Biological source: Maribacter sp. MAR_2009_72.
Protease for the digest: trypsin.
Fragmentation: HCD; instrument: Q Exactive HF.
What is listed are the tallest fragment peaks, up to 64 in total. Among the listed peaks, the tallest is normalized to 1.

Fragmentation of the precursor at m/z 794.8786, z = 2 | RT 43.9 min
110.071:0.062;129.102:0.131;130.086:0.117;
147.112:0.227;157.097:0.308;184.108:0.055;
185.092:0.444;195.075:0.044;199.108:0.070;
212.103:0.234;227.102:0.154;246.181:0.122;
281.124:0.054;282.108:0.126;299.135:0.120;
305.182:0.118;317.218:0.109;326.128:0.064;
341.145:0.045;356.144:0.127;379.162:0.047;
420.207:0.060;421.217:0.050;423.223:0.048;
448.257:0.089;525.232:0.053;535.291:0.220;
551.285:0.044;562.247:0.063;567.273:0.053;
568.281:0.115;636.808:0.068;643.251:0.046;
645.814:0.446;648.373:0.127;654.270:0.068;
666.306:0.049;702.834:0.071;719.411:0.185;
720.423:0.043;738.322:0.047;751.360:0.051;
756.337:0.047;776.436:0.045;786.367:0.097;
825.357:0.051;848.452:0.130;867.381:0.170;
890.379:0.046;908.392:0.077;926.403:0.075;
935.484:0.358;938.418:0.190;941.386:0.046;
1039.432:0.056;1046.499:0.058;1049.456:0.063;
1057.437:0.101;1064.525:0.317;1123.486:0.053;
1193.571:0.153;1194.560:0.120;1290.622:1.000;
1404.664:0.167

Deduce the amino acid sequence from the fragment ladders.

The 2+ precursor ion, m/z 794.8786, has neutral mass 1587.743 Da.

y series, read from the C-terminus, starting from water plus a proton (19.018):
y1 147.112: +128.094 = K
y2 246.181: +99.069 = V
y3 317.218: +71.037 = A
y4 448.257: +131.039 = M
y5 535.291: +87.034 = S
y6 648.373: +113.082 = L/I
y7 719.411: +71.038 = A
y8 848.452: +129.041 = E
y9 935.484: +87.032 = S
y10 1064.525: +129.041 = E
y11 1193.571: +129.046 = E
y12 1290.622: +97.051 = P
y13 1404.664: +114.042 = N
What remains between the final y ion and the whole peptide (MH+)? 184.09 = a gap (could be P + S, in either order)

The b ladder begins at 1.007 (a proton) and is read from the N-terminus:
b2 185.092: +184.085 = a gap (could be P + S, in either order)
b3 299.135: +114.043 = N
b5 525.232: +226.097 = a gap (could be E + P, in either order)
b6 654.270: +129.038 = E
b? 941.386: +287.116 = a gap (could be T + W, in either order)

Partial sequence: [184.085]NPEESEALSMAVK. Each L may be isoleucine.

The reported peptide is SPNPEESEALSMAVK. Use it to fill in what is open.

Gap 184.085 -> SP (184.085)
The peptide's calculated mass is 1587.745 Da.

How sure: 99%
Matched peaks: 129.102 [y1-H2O], 130.086 [y1-NH3], 147.112 [y1], 157.097 [a2], 184.108 [PN-CO internal], 185.092 [b2], 199.108 [PE-CO internal], 212.103 [PN internal], 227.102 [PE internal], 246.181 [y2], 281.124 [b3-H2O], 282.108 [b3-NH3], 299.135 [b3], 317.218 [y3], 341.145 [NPE internal], 356.144 [PEE internal], 379.162 [b4-NH3], 448.257 [y4], 525.232 [b5], 535.291 [y5], 636.808 [y12-H2O(2+)], 643.251 [PEESEA internal], 645.814 [y12(2+)], 648.373 [y6], 654.270 [b6], 702.834 [y13(2+)], 719.411 [y7], 751.360 [y14(2+)], 786.367 [parent-NH3(2+)], 848.452 [y8], 935.484 [y9], 941.386 [b9], 1064.525 [y10], 1123.486 [b11-H2O], 1193.571 [y11], 1290.622 [y12], 1404.664 [y13]